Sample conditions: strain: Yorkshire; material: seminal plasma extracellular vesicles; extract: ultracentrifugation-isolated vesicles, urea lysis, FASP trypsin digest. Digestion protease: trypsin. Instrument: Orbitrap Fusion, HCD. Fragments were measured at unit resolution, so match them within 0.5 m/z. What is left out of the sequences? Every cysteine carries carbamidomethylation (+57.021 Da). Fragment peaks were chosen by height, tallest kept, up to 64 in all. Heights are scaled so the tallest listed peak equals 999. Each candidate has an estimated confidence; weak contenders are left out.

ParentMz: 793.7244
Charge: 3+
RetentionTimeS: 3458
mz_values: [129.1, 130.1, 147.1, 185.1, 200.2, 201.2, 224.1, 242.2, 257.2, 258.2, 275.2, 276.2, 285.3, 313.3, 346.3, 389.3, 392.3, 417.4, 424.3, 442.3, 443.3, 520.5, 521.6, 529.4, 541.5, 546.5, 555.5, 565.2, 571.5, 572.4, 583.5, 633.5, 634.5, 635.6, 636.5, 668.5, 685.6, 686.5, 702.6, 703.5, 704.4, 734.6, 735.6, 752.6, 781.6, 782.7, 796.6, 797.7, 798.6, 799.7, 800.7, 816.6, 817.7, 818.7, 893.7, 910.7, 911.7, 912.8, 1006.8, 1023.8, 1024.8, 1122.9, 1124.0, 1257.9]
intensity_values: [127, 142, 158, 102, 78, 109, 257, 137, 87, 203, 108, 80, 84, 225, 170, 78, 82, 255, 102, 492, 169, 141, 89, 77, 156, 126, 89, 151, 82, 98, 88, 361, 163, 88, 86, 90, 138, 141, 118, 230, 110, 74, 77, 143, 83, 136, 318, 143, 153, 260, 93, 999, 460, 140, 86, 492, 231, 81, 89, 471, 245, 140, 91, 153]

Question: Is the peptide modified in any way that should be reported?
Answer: Yes - oxidation on M4.

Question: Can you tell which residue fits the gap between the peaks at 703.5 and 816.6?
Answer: The spacing of 113.1 matches leucine or isoleucine (L/I), whose residue mass is 113.1.

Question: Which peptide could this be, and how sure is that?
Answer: NPGM[Oxidation]SSLLPSGAEVLNYSEAAQK (highly likely)

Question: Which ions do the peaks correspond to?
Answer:
147.1: y1
275.2: y2
346.3: y3
417.4: y4
546.5: y5
633.5: y6
796.6: y7
910.7: y8
1023.8: y9
1122.9: y10
782.7: y15^2+
703.5: b7
816.6: b8
565.2: b12^2+
1257.9: b13
735.6: b15^2+
1006.8: y9-NH3
572.4: b6-H2O
685.6: b7-H2O
686.5: b7-NH3
798.6: b8-H2O
799.7: b8-NH3
520.5: b11-H2O^2+
634.5: y6 isotope
704.4: b7 isotope
797.7: y7 isotope
800.7: b8-NH3 isotope
817.7: b8 isotope
911.7: y8 isotope
1024.8: y9 isotope
1124.0: y10 isotope

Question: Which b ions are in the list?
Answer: b7, b8, b12, b13 and b15.